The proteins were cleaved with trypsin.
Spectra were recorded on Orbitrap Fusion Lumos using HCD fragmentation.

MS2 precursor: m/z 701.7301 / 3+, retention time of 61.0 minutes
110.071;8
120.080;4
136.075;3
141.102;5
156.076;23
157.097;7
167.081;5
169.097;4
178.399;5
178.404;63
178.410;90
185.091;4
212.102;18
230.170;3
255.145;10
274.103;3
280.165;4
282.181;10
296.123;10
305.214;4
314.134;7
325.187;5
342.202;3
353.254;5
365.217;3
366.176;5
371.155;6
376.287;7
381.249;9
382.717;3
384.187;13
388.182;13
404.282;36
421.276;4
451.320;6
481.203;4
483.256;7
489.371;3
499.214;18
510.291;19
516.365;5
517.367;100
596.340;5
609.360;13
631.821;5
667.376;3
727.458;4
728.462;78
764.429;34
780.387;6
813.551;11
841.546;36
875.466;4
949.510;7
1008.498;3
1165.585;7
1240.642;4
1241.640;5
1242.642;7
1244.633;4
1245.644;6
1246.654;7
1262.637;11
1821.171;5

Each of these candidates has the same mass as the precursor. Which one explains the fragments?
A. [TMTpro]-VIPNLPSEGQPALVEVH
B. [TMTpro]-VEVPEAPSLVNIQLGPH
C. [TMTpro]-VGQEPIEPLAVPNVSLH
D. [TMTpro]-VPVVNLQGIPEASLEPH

It's A: [TMTpro]-VIPNLPSEGQPALVEVH. The counts of b and y ions that match are 16 for A, 2 for B, 2 for C and 2 for D.

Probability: 0.99
Ions assigned:
y1: 156.08
y2: 255.15
y3: 384.19
y4: 483.26
y5: 596.34
y6: 667.38
y7: 764.43
y7^2: 382.72
y9: 949.51
y11: 1165.59
y12: 1262.64
y12^2: 631.82
b1: 404.28
b2: 517.37
b4: 728.46
b5: 841.55
y3-H2O: 366.18
y6-H2O^2: 325.19
y8-NH3: 875.47
y12-H2O: 1244.63
a1: 376.29
a2: 489.37
a5: 813.55
internal-PA-CO: 141.10
internal-PS-CO: 157.10
internal-PS-H2O: 167.08
internal-PA: 169.10
internal-PS: 185.09
internal-PN: 212.10
internal-SEG: 274.10
internal-PAL: 282.18
internal-PSE-H2O: 296.12
internal-PSE: 314.13
internal-LVE: 342.20
internal-PSEG: 371.16
internal-PALV: 381.25
internal-PSEGQ: 499.21
internal-PALVE: 510.29
internal-PALVEV: 609.36
imm(H): 110.07
intact tag: 305.21
y12-H2O M+1: 1245.64
y12-H2O M+2: 1246.65